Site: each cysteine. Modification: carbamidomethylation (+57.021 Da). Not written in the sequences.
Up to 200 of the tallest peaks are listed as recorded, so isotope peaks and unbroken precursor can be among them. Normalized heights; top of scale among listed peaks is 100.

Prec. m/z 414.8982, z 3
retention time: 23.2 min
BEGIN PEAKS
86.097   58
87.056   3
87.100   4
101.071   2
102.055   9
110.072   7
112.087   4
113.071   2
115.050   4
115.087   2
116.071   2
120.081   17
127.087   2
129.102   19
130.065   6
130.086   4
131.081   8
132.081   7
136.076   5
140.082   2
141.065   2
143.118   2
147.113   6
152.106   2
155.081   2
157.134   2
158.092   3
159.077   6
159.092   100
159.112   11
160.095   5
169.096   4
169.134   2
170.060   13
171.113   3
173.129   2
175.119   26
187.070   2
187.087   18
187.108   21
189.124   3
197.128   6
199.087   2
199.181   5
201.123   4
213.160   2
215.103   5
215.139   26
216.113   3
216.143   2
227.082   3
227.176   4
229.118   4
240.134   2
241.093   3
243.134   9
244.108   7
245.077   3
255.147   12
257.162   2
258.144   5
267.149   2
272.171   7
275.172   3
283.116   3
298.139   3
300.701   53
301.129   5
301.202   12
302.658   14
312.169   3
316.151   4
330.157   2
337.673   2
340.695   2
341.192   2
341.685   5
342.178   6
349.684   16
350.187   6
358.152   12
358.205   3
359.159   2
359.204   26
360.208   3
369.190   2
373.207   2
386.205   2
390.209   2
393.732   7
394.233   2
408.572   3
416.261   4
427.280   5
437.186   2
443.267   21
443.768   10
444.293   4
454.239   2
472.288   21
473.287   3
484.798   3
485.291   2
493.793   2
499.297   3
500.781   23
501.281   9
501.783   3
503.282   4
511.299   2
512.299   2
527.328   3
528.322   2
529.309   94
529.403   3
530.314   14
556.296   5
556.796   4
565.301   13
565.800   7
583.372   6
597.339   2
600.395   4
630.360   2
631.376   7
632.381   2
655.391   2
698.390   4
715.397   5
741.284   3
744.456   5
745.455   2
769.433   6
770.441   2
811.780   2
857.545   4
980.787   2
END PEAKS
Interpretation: LEDVADGVIRR, probability 99%
Modifications: none; Formula: C52H91N17O18; Share of listed intensity explained: 32%; Protein match: Surfeit locus protein 4 (EmuJ_000896600, A0A068YG50); Neutral mass: 1241.673 Da
Peaks accounted for:
y1 175.119
y5 600.395
y5(2+) 300.701
y7(2+) 393.732
y8(2+) 443.267
y9(2+) 500.781
y10(2+) 565.301
b2 243.134
y1-NH3 158.092
y3-NH3 427.280
y5-NH3 583.372
y6-NH3 698.390
y7-NH3 769.433
y10-H2O(2+) 556.296
a2 215.139
imm. L/I 86.097
imm. E 102.055
imm. R-NH3 112.087
imm. L/I 13C 87.100
a2 13C 216.143
y5(2+) 13C 301.202
y7(2+) 13C 394.233
y8(2+) 13C 443.768
y9(2+) 13C 501.281
y9(2+) 13C2 501.783
y10-H2O(2+) 13C 556.796
y10(2+) 13C 565.800
y7-NH3 13C 770.441
Likely also present: ASVEILKVEQK [z=3] - y1 147.113, b2 159.077, b3 258.144, y2 275.172, y4 503.282, y5 631.376, y6 744.456, y7 857.545

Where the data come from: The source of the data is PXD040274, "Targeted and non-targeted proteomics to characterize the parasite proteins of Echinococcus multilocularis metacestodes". The sample is from Echinococcus multilocularis. The sample: material: metacestode vesicle tissue; method: nanoLC C18, Q Exactive, data-dependent label-free. Protease used: trypsin. Precursors were fragmented using HCD.